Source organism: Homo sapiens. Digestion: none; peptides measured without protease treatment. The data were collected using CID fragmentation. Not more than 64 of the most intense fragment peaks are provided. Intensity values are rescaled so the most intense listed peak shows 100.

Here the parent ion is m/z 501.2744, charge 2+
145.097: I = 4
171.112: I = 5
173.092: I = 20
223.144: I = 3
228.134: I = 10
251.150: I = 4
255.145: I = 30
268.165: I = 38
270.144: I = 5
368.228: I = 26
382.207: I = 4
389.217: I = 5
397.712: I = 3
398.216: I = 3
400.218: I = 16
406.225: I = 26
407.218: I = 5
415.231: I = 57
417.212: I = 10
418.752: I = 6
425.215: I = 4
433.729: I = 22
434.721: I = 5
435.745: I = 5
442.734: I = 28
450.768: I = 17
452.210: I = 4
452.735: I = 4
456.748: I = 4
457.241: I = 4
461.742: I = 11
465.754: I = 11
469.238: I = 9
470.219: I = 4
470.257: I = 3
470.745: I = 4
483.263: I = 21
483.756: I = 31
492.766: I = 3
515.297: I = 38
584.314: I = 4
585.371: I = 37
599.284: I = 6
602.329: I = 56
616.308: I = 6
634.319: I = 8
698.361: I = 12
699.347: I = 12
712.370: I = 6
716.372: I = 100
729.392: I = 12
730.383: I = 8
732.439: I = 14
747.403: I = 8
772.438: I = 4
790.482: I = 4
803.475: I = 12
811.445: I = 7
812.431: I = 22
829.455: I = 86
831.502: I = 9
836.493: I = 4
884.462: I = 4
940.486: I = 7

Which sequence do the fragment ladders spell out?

Precursor: m/z 501.2744; charge: 2+; neutral mass: 1000.534 Da.

y ladder from the C-terminus, baseline water + proton = 19.018:
y2 255.145: +236.127 = a gap consistent with H + V
y3 368.228: +113.083 = L/I
y4 515.297: +147.069 = F
y5 602.329: +87.032 = S
y6 716.372: +114.043 = N
y7 829.455: +113.083 = L/I
Subtract the last y ion from the whole peptide (MH+): 172.09 = a gap consistent with A + T

b series, read from the N-terminus, starting from a proton (1.007):
b2 173.092: +172.085 = a gap consistent with A + T
b4 400.218: +227.126 = a gap consistent with A + R, or L/I + N, or Q + V
b6 634.319: +234.101 = a gap consistent with A + Y, or F + S, or H + P
b7 747.403: +113.084 = L/I
b8 884.462: +137.059 = H
Step from the final b ion to the whole peptide (MH+ - H2O): 99.07 = V

These steps get as far as [172.085]LNSFLHV, leaving the gaps open. Each L may be isoleucine.

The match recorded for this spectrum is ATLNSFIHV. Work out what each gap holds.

AT weighs 172.085, for the gap of 172.085.
Total: 1000.534 Da calculated, 1000.534 Da from the precursor.

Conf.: secure
Fragment assignments: 145.097 a2, 173.092 b2, 228.134 int LN, 251.150 int IH, 255.145 y2, 268.165 b3-H2O, 368.228 y3, 382.207 b4-H2O, 398.216 int FIH, 400.218 b4, 406.225 y7-H2O^2, 415.231 y7^2, 433.729 b8-H2O^2, 442.734 b8^2, 456.748 y8-H2O^2, 457.241 y8-NH3^2, 465.754 y8^2, 469.238 b5-H2O, 470.219 b5-NH3, 515.297 y4, 584.314 y5-H2O, 602.329 y5, 616.308 b6-H2O, 634.319 b6, 698.361 y6-H2O, 699.347 y6-NH3, 716.372 y6, 729.392 b7-H2O, 730.383 b7-NH3, 747.403 b7, 811.445 y7-H2O, 812.431 y7-NH3, 829.455 y7, 884.462 b8